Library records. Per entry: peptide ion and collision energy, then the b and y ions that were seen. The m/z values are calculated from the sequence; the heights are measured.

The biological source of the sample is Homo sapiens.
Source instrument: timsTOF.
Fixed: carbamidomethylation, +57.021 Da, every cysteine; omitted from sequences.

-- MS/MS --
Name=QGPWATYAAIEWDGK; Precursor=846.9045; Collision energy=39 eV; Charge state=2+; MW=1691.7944
* 319.161:36 y3
* 469.219:35 b4
* 505.241:48 y4
* 540.257:50 b5
* 634.283:38 y5
* 641.304:24 b6
* 747.367:45 y6
* 804.367:12 b7
* 818.404:31 y7
* 875.405:20 b8
* 889.441:100 y8
* 1052.505:26 y9
* 1059.526:24 b10
* 1153.552:33 y10
* 1224.589:22 y11
* 1410.669:24 y12
* 1489.675:14 b13
* 1507.722:15 y13

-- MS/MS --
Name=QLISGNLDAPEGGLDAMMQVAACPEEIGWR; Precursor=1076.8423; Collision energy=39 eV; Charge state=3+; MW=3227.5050
* 355.234:21 b3
* 418.220:48 y3
* 499.287:34 b5
* 523.740:16 y8++
* 531.304:23 y4
* 594.777:51 y10++
* 613.330:25 b6
* 644.311:87 y11++
* 660.346:40 y5
* 708.340:29 y12++
* 773.861:50 y13++
* 789.389:28 y6
* 841.441:40 b8
* 886.442:100 y7
* 912.479:70 b9
* 1009.531:36 b10
* 1045.976:33 y19++
* 1046.472:26 y8
* 1117.510:33 y9
* 1138.574:22 b11
* 1159.024:44 y21++
* 1188.547:37 y10
* 1194.543:21 y22++
* 1252.617:18 b13
* 1287.615:20 y11
* 1308.598:27 y24++
* 1365.701:30 b14
* 1415.674:26 y12
* 1480.728:33 b15
* 1551.765:63 b16
* 1682.805:10 b17

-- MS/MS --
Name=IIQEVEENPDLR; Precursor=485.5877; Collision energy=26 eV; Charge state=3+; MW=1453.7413
* 486.243:78 y8++
* 550.765:54 y9++
* 583.345:21 b5
* 614.794:100 y10++
* 671.336:97 y11++

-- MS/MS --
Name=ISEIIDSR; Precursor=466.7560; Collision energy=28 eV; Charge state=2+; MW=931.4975
* 262.151:48 y2
* 330.166:15 b3
* 377.178:22 y3
* 443.250:17 b4
* 490.262:62 y4
* 603.346:32 y5
* 671.361:23 b6
* 732.389:100 y6
* 758.393:15 b7
* 819.421:92 y7

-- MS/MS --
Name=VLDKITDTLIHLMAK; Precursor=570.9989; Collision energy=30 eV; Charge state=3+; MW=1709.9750
* 213.160:31 b2
* 300.170:68 y5++
* 349.190:66 y3
* 356.712:46 y6++
* 456.282:36 b4
* 462.274:23 y4
* 463.778:77 y8++
* 521.292:30 y9++
* 569.366:49 b5
* 571.816:47 y10++
* 599.333:26 y5
* 625.361:77 b11++
* 628.358:45 y11++
* 670.413:31 b6
* 692.405:35 y12++
* 712.417:47 y6
* 747.423:29 b13++
* 749.919:100 y13++
* 782.942:54 b14++
* 785.440:27 b7
* 806.461:62 y14++
* 825.502:53 y7
* 886.488:15 b8
* 926.549:15 y8
* 999.572:64 b9
* 1041.576:29 y9
* 1112.656:62 b10
* 1142.624:53 y10
* 1255.708:53 y11
* 1383.803:28 y12